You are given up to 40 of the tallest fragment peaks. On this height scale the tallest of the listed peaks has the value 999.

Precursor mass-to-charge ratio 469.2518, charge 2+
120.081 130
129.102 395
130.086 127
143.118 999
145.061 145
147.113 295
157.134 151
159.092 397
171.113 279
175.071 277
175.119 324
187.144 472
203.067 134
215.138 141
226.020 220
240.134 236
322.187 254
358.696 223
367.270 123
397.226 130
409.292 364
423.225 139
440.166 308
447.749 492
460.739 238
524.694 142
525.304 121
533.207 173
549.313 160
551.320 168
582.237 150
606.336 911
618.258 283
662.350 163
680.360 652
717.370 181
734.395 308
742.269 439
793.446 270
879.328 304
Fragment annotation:
147.113 → y1 +K
423.225 → y3 +FE
551.320 → y4 +K
680.360 → y5 +E
793.446 → y6 +I
397.226 → y6++
145.061 → b1 +[Carbamyl]-T
662.350 → b5
129.102 → y1-H2O
130.086 → y1-NH3
240.134 → b2-H2O
460.739 → precursor-NH3++
120.081 → imm F
Proposed sequence: [Carbamyl]-TIEKFEK (probable)
Mods: carbamylation on the N-terminus
Chemical formula: C42H68N10O14
Calculated monoisotopic mass: 936.4916 Da
Measured neutral mass: 936.489 Da
Residues whose order the peaks leave open: none

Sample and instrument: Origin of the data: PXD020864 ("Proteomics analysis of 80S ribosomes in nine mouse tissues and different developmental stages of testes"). The biological material was derived from Mus musculus. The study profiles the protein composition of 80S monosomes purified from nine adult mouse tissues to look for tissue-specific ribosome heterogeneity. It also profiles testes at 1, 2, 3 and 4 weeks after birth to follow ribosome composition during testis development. Sample details: material: kidney; time: adult; extract: 80S ribosome (monosome) proteins. Digestion enzyme: trypsin. The spectra come from Orbitrap Fusion Lumos, and fragmentation was by HCD.